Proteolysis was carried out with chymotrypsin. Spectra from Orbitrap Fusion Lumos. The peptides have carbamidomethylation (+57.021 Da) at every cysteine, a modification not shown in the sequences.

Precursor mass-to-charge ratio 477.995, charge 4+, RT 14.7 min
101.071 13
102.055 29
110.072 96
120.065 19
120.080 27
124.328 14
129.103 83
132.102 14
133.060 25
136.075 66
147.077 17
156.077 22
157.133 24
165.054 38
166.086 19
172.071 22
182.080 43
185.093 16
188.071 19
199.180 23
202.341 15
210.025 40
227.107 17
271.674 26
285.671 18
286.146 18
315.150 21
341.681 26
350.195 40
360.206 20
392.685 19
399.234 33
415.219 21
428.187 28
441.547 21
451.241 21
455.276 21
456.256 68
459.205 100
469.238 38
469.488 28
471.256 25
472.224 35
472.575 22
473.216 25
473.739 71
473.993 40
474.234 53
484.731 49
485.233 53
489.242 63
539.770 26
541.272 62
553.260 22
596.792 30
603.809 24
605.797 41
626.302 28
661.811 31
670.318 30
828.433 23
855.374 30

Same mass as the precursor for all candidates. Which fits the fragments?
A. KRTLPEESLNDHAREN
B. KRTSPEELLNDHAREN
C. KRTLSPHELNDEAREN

Answer: B

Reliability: 99%
Fragment annotation: 110.072 imm H; 473.739 p-17^4; 456.256 b4-17; 489.242 y4; 541.272 y9^2; 485.233 y8^2 isotope; 484.731 y8^2; 605.797 y10^2; 350.195 b6^2; 473.993 p-17^4 isotope; 472.224 y4-17; 661.811 y11-17^2; 855.374 y7; 670.318 y11^2; 596.792 y10-18^2; 102.055 imm E; 626.302 y5; 428.187 y7^2; 341.681 b6-17^2; 471.256 b8^2; 133.060 y1; 828.433 b7; 455.276 b4-18; 285.671 b5^2; 185.093 SP internal